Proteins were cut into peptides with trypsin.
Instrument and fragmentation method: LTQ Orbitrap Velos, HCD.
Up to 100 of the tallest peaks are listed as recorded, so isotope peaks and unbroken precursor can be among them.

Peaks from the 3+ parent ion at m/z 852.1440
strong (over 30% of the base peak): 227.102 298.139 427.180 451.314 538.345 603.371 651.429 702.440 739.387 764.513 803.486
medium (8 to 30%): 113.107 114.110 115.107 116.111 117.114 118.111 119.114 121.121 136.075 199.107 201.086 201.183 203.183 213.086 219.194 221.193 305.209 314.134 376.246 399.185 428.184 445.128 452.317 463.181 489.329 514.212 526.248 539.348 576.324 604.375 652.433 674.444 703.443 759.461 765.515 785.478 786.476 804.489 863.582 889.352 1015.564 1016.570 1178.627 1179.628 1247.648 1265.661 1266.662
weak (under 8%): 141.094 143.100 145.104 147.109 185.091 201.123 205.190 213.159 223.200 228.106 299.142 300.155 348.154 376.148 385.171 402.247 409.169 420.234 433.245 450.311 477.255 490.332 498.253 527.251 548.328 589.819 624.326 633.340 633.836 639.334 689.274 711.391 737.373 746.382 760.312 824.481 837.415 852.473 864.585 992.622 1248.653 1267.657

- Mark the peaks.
  451.31 (y1+ +K[+304.2054]) | 538.35 (y2+ +S) | 651.43 (y3+ +L) | 764.51 (y4+ +L) | 863.58 (y5+ +V) | 992.62 (y6+ +E) | 376.25 (b1+ +[+304.2054]-A) | 489.33 (b2+ +L) | 603.37 (b3+ +N) | 702.44 (b4+ +V) | 803.49 (b5+ +T) | 1015.56 (b7+ +PD) | 1178.63 (b8+ +Y) | 1265.66 (b9+ +S) | 785.48 (b5-H2O+) | 1247.65 (b9-H2O+) | 674.44 (a4+) | 185.09 (internal SP) | 199.11 (internal TP) | 201.09 (internal EA) | 201.12 (internal VT) | 213.09 (internal PD) | 213.16 (internal VL) | 227.10 (internal PE) | 298.14 (internal PEA) | 300.16 (internal AEV) | 314.13 (internal TPD) | 348.15 (internal YSP) | 376.15 (internal PDY) | 385.17 (internal SPEA) | 427.18 (internal PEAE) | 463.18 (internal PDYS) | 526.25 (internal PEAEV) | 639.33 (internal PEAEVL) | 689.27 (internal PDYSPE) | 136.08 (immonium Y) | 305.21 (intact tag) | 113.11 (reporter) | 114.11 (reporter) | 115.11 (reporter) | 116.11 (reporter) | 117.11 (reporter) | 118.11 (reporter) | 119.11 (reporter) | 121.12 (reporter) | 228.11 (internal PE isotope) | 299.14 (internal PEA isotope) | 428.18 (internal PEAE isotope) | 452.32 (y1+ isotope) | 490.33 (b2+ isotope) | 527.25 (internal PEAEV isotope) | 539.35 (y2+ isotope) | 604.38 (b3+ isotope) | 652.43 (y3+ isotope) | 703.44 (b4+ isotope) | 765.52 (y4+ isotope) | 786.48 (b5-H2O+ isotope) | 804.49 (b5+ isotope) | 864.59 (y5+ isotope) | 1016.57 (b7+ isotope) | 1179.63 (b8+ isotope) | 1248.65 (b9-H2O+ isotope) | 1266.66 (b9+ isotope) | 1267.66 (b9+ 2nd isotope)

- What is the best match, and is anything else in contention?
  - [+304.2054]-ALNVTPDYSPEAEVLLSK[+304.2054] (99%)